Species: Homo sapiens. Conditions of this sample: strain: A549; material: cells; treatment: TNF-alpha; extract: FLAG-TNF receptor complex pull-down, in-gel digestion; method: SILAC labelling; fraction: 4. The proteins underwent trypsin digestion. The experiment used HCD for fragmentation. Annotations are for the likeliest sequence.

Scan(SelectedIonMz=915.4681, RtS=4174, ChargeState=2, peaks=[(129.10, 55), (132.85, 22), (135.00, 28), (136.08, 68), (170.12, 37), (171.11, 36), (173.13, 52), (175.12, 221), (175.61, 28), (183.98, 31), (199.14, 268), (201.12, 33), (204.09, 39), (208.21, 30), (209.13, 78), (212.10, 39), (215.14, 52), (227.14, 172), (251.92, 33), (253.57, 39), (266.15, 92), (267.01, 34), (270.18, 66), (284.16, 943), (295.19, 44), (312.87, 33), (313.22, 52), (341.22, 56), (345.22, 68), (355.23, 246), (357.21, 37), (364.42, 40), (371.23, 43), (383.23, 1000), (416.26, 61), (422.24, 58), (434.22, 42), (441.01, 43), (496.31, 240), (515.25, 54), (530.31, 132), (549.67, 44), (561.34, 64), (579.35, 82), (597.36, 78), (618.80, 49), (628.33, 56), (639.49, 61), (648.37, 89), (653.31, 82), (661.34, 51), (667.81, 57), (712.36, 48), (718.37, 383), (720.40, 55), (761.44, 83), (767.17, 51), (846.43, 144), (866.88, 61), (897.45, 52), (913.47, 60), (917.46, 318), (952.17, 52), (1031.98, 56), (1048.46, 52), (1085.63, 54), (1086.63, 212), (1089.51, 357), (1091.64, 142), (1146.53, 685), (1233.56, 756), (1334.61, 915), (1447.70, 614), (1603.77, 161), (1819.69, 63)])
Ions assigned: 171.11 int IG, 175.12 y1, 199.14 a2, 209.13 b2-H2O, 215.14 int LT, 227.14 b2, 266.15 b3-H2O, 270.18 int IGV, 284.16 b3, 345.22 y3, 355.23 a4, 371.23 int GVLT, 383.23 b4, 416.26 y4, 496.31 b5, 530.31 y5, 579.35 b6-H2O, 597.36 b6, 661.34 y6, 667.81 y14++, 718.37 y7, 846.43 y8, 913.47 b10, 917.46 y9, 1089.51 y11, 1146.53 y12, 1233.56 y13, 1334.61 y14, 1447.70 y15, 1603.77 y17
What it could be: {"(+42.01)-AIGVLTSGGDAQGMNAAVR": "confident"}
Explained intensity: 77%
Backbone bonds with an ion: 15 of 18